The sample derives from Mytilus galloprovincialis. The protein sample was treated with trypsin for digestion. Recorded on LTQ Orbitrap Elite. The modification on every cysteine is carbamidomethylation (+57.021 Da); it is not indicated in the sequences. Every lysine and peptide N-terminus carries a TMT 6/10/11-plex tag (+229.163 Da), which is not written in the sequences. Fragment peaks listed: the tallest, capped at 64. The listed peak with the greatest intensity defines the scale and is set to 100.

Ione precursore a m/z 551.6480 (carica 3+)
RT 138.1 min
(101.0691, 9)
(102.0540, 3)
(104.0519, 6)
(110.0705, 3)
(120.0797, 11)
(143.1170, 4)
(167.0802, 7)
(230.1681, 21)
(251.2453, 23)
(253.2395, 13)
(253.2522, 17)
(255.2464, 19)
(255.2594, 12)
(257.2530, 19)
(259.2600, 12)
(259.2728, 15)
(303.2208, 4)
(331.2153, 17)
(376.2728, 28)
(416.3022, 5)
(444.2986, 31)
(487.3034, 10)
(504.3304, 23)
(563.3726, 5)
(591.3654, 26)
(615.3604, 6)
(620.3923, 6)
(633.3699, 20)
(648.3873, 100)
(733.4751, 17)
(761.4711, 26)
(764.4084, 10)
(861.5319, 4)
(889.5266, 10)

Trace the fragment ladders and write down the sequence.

For precursor m/z 551.6480 and charge 3+: neutral mass 1651.922 Da.

y ladder as read from the C-terminus, with water plus a proton (19.018) as the base:
y1 376.2728: +357.2550 = K(+229.16)
y2 504.3304: +128.0576 = Q
y3 633.3699: +129.0395 = E
y4 764.4084: +131.0385 = M
From the end of the y ladder to the whole peptide (MH+): 888.52 = a gap, not read here

Reading from the N-terminal end, the b series starts at a proton (1.007):
b1 331.2153: +330.2080 = T with the terminal +229.16
b2 444.2986: +113.0833 = L/I
b3 591.3654: +147.0668 = F
b4 648.3873: +57.0219 = G
b5 761.4711: +113.0838 = L/I
b6 889.5266: +128.0555 = Q

The peptide comes out as TLFGLQMEQK, calculated mass 1651.937 Da. These steps cannot tell L from I.

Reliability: confident
Annotation: 376.2728 (y1), 504.3304 (y2), 633.3699 (y3), 764.4084 (y4), 331.2153 (b1), 444.2986 (b2), 591.3654 (b3), 648.3873 (b4), 761.4711 (b5), 889.5266 (b6), 487.3034 (y2-17), 615.3604 (y3-18), 303.2208 (a1), 416.3022 (a2), 563.3726 (a3), 620.3923 (a4), 733.4751 (a5), 861.5319 (a6), 101.0691 (imm. Q), 102.0540 (imm. E), 104.0519 (imm. M), 120.0797 (imm. F), 230.1681 (tag ion)